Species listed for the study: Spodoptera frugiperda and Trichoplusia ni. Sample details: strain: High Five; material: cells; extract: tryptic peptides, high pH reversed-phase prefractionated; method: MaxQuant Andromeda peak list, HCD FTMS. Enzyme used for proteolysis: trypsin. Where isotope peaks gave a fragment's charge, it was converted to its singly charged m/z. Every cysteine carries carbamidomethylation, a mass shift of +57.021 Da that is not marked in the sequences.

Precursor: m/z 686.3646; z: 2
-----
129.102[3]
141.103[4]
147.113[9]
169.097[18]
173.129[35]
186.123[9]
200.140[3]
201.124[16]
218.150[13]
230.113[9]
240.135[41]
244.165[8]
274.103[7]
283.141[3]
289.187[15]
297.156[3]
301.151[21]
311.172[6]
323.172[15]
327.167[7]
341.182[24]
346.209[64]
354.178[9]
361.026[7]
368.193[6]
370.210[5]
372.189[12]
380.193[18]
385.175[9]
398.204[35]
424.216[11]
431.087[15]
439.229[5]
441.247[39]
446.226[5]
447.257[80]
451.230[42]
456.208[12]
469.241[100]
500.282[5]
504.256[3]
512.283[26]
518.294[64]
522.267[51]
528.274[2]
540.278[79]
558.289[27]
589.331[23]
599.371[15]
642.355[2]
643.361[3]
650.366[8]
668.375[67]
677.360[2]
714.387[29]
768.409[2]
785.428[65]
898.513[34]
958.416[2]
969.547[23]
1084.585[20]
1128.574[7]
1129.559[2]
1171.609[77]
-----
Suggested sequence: SLSDALADQARPK
Chance of being right: 99%
PTMs: none
Molecular formula: C57H98N18O21
Theoretical neutral mass: 1370.7154 Da
Precursor mass error: -0.5 ppm
Cleavages seen: 9 of 12
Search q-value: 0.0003
Source protein: Zinc finger RNA-binding protein isoform X1 (LOC113503285, A0A7E5WJM6)
Location: 566-578
Organism: Trichoplusia ni
Measured neutral mass: 1370.715 Da
Residues whose order the peaks leave open: S1-L2, Q9-R11
Marked peaks:
ion	m/z
y1-H2O	129.102
y1	147.113
a2	173.129
b2	201.124
y2	244.165
int. SDA	274.103
b4-H2O	385.175
y8-NH3++	441.247
b5-H2O	456.208
y5	599.371
parent-H2O++	677.360
y6	714.387
y7-NH3	768.409
y7	785.428
y8	898.513
y9	969.547
y10	1084.585
b11	1128.574
y11	1171.609